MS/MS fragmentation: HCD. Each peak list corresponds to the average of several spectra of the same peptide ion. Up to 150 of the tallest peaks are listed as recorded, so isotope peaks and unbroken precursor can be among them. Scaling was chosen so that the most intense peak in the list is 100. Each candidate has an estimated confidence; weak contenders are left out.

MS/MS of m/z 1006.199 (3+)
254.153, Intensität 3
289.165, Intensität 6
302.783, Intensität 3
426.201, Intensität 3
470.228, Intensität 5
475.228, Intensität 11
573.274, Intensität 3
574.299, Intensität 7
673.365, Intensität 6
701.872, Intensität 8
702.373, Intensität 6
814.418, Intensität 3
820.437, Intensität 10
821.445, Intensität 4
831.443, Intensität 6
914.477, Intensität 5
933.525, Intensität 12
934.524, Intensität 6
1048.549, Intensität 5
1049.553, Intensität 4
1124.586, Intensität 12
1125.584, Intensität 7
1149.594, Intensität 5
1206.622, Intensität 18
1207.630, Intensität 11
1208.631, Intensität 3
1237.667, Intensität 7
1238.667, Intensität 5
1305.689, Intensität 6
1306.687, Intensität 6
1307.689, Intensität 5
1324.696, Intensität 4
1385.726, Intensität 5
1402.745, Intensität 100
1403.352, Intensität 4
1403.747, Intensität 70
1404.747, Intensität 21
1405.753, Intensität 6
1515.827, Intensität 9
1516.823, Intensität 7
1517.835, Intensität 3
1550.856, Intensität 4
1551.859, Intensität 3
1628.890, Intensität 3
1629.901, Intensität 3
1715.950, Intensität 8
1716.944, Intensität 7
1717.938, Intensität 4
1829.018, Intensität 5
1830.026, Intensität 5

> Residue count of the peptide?
27 amino acid residues.

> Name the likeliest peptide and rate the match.
PEAQFQLM[Oxidation]NLLSLLPVGTDIFVVGENR
Match probability: 99%

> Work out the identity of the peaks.
* 254.153 = int(PVG)
* 289.165 = y2
* 426.201 = b4
* 470.228 = int(PVGTD)
* 475.228 = y4
* 573.274 = b5
* 574.299 = y5
* 673.365 = y6
* 701.872 = y13++
* 702.373 = y13++ M+1
* 814.418 = b7
* 820.437 = y7
* 821.445 = y7 M+1
* 933.525 = y8
* 934.524 = y8 M+1
* 1048.549 = y9
* 1049.553 = y9 M+1
* 1124.586 = b10-CH4SO
* 1125.584 = b10-CH4SO M+1
* 1149.594 = y10
* 1206.622 = y11
* 1207.630 = y11 M+1
* 1208.631 = y11 M+2
* 1237.667 = b11-CH4SO
* 1238.667 = b11-CH4SO M+1
* 1305.689 = y12
* 1306.687 = y12 M+1
* 1307.689 = y12 M+2
* 1324.696 = b12-CH4SO
* 1385.726 = y13-NH3
* 1402.745 = y13
* 1403.747 = y13 M+1
* 1404.747 = y13 M+2
* 1405.753 = y13 M+3
* 1515.827 = y14
* 1516.823 = y14 M+1
* 1517.835 = y14 M+2
* 1550.856 = b14-CH4SO
* 1551.859 = b14-CH4SO M+1
* 1628.890 = y15
* 1629.901 = y15 M+1
* 1715.950 = y16
* 1716.944 = y16 M+1
* 1717.938 = y16 M+2
* 1829.018 = y17
* 1830.026 = y17 M+1

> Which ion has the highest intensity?
m/z 1402.745, ion y13, the last 13 residues (PVGTDIFVVGENR), charge 1+.